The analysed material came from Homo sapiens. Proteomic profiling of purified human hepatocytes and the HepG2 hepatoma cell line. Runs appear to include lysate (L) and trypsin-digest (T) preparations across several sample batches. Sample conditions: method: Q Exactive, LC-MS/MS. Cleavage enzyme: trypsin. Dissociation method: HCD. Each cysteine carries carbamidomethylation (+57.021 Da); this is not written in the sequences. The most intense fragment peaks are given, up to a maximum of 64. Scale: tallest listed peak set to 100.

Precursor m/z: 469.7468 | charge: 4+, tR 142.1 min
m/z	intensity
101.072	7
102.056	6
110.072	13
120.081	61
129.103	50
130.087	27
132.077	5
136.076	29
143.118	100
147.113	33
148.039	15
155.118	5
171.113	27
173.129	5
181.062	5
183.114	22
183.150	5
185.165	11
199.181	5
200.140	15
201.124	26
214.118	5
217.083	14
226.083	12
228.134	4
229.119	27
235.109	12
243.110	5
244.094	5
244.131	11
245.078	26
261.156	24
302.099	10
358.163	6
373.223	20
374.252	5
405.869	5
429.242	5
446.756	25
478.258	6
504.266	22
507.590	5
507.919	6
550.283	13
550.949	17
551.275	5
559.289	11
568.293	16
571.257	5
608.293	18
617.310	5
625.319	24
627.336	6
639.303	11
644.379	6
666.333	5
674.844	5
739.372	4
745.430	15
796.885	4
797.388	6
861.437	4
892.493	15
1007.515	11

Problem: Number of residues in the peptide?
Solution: 16 residues in total.

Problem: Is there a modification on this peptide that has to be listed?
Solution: No.

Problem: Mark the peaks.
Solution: a2 at 143.118, imm. F at 120.081, y1-H2O at 129.103, y1 at 147.113, b2 at 171.113, y1-NH3 at 130.087, int(ID) at 229.119, int(DE) at 245.078, int(ID-CO) at 201.124, y7++ at 446.756, y2 at 261.156, y10++ at 625.319, y8++ at 504.266, y6++ at 373.223, y9++ at 568.293, y6 at 745.430, int(IN-CO) at 200.140, y7 at 892.493, int(DE-CO) at 217.083, y9-H2O++ at 559.289, y2-NH3 at 244.131, y8 at 1007.515, imm. Q at 101.072, imm. E at 102.056, y5 at 644.379, int(IDE) at 358.163, y13++ M+1 at 797.388, b6 at 627.336, int(QD) at 244.094, y11++ at 674.844, y11-NH3++ at 666.333, int(NQ) at 243.110, int(VN) at 214.118, y13++ at 796.885, y12++ at 739.372, int(IN) at 228.134

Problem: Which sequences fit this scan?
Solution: GLIDEVNQDFTNRINK [high]

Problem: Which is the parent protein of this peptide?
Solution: Fibrinogen alpha chain (FGA, P02671), residues 72 to 87.

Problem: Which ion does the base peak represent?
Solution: The peak at m/z 143.118 is assigned to a2, which represents the first 2 residues (GL), charge 1+, minus CO.

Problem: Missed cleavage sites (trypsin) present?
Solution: Cleavage did not occur after R13; the total is 1.